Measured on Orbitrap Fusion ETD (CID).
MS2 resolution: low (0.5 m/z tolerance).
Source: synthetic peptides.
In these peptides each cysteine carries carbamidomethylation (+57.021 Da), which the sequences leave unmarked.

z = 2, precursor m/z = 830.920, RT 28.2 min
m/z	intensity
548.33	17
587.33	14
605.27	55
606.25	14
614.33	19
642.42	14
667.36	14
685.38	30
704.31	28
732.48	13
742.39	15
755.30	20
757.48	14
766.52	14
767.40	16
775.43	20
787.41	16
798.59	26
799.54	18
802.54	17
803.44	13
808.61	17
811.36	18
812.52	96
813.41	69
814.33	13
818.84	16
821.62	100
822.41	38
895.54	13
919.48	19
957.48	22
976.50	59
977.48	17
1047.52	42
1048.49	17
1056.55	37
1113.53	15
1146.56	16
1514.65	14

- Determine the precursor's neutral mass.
  Subtract 1.00728 from the m/z and multiply the result by 2: 1659.825 Da.

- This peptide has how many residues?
  Peptide length = 19 residues.

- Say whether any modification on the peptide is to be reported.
  No, nothing to report.

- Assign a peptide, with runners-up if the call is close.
  1) AAEATAVAGSGAVGGCLAK [very strong]

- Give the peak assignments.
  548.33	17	y5
587.33	14	y6-H2O
605.27	55	y6
606.25	14	y6 iso1
614.33	19	b7
642.42	14	n/a
667.36	14	b8-H2O
685.38	30	b8
704.31	28	y7
732.48	13	n/a
742.39	15	b9
755.30	20	n/a
757.48	14	y8-H2O
766.52	14	n/a
767.40	16	n/a
775.43	20	y8
787.41	16	n/a
798.59	26	n/a
799.54	18	n/a
802.54	17	n/a
803.44	13	n/a
808.61	17	n/a
811.36	18	b10-H2O
812.52	96	n/a
813.41	69	n/a
814.33	13	n/a
818.84	16	n/a
821.62	100	p-H2O²⁺
822.41	38	n/a
895.54	13	n/a
919.48	19	y10
957.48	22	b12
976.50	59	y11
977.48	17	y11 iso1
1047.52	42	y12
1048.49	17	y12 iso1
1056.55	37	b13
1113.53	15	b14
1146.56	16	y13
1514.65	14	b18